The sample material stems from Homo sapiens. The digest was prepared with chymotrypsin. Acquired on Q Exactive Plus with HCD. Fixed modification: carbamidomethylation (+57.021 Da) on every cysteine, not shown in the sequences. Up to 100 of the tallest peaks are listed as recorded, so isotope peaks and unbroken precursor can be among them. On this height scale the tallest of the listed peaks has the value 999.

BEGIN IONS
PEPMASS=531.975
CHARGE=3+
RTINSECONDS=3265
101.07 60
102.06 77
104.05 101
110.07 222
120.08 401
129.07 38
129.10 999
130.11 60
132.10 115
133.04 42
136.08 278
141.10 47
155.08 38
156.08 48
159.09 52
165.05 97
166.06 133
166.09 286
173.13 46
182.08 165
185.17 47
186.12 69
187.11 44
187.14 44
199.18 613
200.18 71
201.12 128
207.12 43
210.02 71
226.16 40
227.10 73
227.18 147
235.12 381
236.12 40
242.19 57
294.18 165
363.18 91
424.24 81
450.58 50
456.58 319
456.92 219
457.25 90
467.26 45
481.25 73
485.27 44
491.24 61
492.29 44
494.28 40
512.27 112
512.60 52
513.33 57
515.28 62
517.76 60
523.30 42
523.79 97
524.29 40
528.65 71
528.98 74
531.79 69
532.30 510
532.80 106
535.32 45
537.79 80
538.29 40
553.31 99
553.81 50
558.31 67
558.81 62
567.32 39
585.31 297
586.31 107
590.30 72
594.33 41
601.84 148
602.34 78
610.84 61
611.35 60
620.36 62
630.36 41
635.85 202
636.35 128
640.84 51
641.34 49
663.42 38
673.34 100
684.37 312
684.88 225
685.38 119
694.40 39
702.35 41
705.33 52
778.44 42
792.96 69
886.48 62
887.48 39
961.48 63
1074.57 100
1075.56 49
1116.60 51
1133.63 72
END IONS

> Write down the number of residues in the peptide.
Its length is 14 residues.

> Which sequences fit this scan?
ILPHQQVDKGAIKF (prob. 99%)

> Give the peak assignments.
a2 (199.18), immonium F (120.08), y12(3+) (456.58), y12(2+) (684.37), y1 (166.09), y12(2+) iso1 (684.88), immonium H (110.07), y12(3+) iso1 (456.92), y11(2+) (635.85), y2 (294.18), b2 (227.18), y11(2+) iso1 (636.35), y12(2+) iso2 (685.38), int PHQ (363.18), y12(3+) iso2 (457.25), y11(3+) (424.24), int PHQQV (590.30), y10 (1133.63), a2 iso1 (200.18), y10-H2O(2+) (558.31), int PHQQ (491.24), immonium Q (101.07), int PHQQVD (705.33), y5 (535.32), y7 (778.44), b11(2+) (594.33), y9-H2O(2+) (494.28), y10(2+) (567.32), y6 (663.42)